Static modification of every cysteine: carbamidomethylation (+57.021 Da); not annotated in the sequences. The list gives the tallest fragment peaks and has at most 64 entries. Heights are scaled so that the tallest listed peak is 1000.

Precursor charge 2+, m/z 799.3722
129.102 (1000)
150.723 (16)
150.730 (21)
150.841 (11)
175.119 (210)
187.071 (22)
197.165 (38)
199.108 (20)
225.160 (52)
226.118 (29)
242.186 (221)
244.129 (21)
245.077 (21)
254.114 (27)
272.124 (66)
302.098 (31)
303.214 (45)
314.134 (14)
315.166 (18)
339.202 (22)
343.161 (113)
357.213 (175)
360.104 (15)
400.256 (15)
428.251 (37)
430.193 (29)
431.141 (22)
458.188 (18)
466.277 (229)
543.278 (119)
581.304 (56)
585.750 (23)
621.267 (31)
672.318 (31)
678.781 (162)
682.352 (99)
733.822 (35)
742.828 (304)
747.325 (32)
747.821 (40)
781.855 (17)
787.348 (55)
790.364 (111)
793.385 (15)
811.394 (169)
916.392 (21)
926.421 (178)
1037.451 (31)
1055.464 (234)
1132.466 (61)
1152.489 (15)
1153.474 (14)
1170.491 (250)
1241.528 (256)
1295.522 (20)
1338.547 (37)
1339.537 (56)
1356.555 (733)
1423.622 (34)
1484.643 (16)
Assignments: 1356.555 y11; 742.828 y12^2; 1241.528 y10; 1170.491 y9; 1055.464 y8; 466.277 y3; 242.186 b2; 175.119 y1; 926.421 y7; 357.213 b3; 811.394 y6; 678.781 y11^2; 543.278 b5; 790.364 precursor-18^2; 682.352 y5; 1132.466 b10; 1339.537 y11-17; 581.304 y4; 787.348 b7; 225.160 b2-17; 303.214 y2; 1338.547 y11-18; 428.251 b4; 733.822 y12-18^2; 1423.622 b12; 302.098 DAD internal; 621.267 y10^2; 672.318 b6; 1037.451 y8-18; 430.193 KDAD internal; 585.750 y9^2; 339.202 b3-18; 187.071 DA internal; 431.141 DADE internal; 916.392 b8; 245.077 DE internal; 244.129 KD internal; 1295.522 b11; 315.166 KDA internal; 1484.643 y12; 400.256 a4; 793.385 y6-18; 1152.489 y9-18; 360.104 DED internal; 1153.474 y9-17
Possible identities:
1. LKDADEDETDYKR, 99%
Formula: C66H104N18O28
Calculated monoisotopic mass: 1596.7267 Da
Mass error: +1.9 ppm
Intensity explained: 75%
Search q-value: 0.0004
Neutral mass: 1596.730 Da
Stretches of unproven order: none

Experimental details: Recorded for this sample: organism: SEM1b microbial consortium (Ruminiclostridium thermocellum, Coprothermobacter proteolyticus, Methanothermobacter thermautotrophicus and others); material: cells from culture; medium: spruce cellulose medium; time: 38 h. Protein cleavage by trypsin. Note that the data were acquired on Q Exactive with HCD fragmentation.